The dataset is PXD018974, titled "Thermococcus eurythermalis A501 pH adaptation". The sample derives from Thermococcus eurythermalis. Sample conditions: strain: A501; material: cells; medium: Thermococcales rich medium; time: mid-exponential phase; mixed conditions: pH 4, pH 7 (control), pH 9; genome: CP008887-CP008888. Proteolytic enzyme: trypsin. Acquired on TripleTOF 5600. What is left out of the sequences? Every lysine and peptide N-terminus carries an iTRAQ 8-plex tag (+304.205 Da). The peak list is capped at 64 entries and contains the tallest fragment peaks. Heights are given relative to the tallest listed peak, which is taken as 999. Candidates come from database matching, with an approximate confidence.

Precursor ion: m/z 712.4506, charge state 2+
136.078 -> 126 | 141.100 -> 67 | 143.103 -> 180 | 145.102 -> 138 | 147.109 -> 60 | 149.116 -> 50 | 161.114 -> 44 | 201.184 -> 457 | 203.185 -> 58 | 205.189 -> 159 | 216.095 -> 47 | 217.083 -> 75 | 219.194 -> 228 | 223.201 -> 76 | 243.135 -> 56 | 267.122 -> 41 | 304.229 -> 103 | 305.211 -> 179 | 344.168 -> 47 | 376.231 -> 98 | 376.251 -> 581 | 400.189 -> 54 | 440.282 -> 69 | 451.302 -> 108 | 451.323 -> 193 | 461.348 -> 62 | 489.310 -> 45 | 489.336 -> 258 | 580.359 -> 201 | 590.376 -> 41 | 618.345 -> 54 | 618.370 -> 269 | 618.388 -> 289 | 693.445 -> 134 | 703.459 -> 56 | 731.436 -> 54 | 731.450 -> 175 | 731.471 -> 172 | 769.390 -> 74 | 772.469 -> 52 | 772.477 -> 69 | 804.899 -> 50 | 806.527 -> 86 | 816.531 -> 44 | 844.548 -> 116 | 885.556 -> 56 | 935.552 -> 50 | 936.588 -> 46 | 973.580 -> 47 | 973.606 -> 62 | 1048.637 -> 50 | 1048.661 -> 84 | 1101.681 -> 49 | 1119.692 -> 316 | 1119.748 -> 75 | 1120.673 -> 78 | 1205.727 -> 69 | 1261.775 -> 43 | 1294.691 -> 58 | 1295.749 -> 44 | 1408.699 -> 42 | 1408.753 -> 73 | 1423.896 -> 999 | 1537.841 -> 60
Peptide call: ALELLEK
Assignment confidence: toss-up
Other candidates: ALEILEK (toss-up); ALELIEK (long shot)
I/L variants: identical fragment masses.
Fragment assignments for the leading candidate: 305.211 whole tag | 376.251 b1 | 451.323 y1 | 461.348 a2 | 489.336 b2 | 580.359 y2 | 590.376 a3 | 618.370 b3 | 693.445 y3 | 703.459 precursor-H2O(2+) | 731.471 b4 | 806.527 y4 | 844.548 b5 | 935.552 y5 | 973.580 b6 | 1048.661 y6 | 1423.896 precursor